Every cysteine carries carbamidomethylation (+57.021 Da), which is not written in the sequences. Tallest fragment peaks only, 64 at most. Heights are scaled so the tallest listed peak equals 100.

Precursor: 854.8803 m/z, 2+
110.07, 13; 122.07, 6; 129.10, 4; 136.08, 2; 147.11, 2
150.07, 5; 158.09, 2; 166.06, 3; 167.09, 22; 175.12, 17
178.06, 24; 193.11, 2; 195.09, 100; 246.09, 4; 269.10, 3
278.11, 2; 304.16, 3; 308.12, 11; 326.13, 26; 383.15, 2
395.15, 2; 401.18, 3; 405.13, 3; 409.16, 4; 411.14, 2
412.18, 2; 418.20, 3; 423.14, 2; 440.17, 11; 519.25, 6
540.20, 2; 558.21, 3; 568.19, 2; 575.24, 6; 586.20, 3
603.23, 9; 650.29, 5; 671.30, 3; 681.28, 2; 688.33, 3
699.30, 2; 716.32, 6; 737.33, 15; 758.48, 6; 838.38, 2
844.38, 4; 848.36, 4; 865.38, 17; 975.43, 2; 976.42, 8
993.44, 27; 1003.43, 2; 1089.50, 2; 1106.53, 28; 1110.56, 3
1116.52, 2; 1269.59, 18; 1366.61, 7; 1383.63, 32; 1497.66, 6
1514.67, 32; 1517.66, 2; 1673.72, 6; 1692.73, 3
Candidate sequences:
1. GHMNYLQQSMTNER [confident, 99%]
PTMs: none
Chemical formula: C69H109N23O24S2
Calculated monoisotopic mass: 1707.7457 Da
Bond coverage: 12 of 13
Neutral mass: 1707.746 Da
Marked peaks: [(175.12, "y1+ +R"), (304.16, "y2+ +E"), (418.20, "y3+ +N"), (519.25, "y4+ +T"), (650.29, "y5+ +M"), (737.33, "y6+ +S"), (865.38, "y7+ +Q"), (993.44, "y8+ +Q"), (1106.53, "y9+ +L"), (1269.59, "y10+ +Y"), (1383.63, "y11+ +N"), (1514.67, "y12+ +M"), (195.09, "b2+ +GH"), (326.13, "b3+ +M"), (440.17, "b4+ +N"), (603.23, "b5+ +Y"), (716.32, "b6+ +L"), (844.38, "b7+ +Q"), (158.09, "y1-NH3+"), (401.18, "y3-NH3+"), (848.36, "y7-NH3+"), (975.43, "y8-H2O+"), (976.42, "y8-NH3+"), (1089.50, "y9-NH3+"), (1366.61, "y11-NH3+"), (308.12, "b3-H2O+"), (423.14, "b4-NH3+"), (586.20, "b5-NH3+"), (699.30, "b6-NH3+"), (167.09, "a2+"), (575.24, "a5+"), (688.33, "a6+"), (246.09, "int MN"), (269.10, "int HM"), (278.11, "int NY"), (383.15, "int HMN"), (409.16, "int MNY"), (110.07, "immonium H"), (136.08, "immonium Y")]

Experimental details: The study's record names Spodoptera frugiperda and Trichoplusia ni. The enzyme used for digestion was trypsin. The peak lists were processed by MaxQuant, which moves fragments of known charge to their 1+ m/z.